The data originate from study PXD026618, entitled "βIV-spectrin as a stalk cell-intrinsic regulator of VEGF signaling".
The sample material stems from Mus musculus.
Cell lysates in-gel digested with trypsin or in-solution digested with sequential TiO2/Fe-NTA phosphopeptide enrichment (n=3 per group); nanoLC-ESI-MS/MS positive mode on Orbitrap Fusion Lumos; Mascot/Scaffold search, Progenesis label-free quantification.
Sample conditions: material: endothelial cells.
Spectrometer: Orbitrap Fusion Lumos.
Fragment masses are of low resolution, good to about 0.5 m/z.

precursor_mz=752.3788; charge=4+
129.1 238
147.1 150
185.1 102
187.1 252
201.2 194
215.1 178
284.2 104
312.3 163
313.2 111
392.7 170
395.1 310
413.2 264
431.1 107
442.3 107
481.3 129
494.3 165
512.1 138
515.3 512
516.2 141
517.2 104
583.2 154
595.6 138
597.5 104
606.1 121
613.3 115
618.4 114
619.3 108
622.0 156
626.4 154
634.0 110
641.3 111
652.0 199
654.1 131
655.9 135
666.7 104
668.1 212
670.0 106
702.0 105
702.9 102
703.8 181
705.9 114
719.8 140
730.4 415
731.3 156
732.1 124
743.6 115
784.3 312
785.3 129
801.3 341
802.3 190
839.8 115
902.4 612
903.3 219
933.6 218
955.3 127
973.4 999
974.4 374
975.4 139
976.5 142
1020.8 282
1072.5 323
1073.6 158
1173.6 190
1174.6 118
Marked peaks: none
First choice: no peptide assigned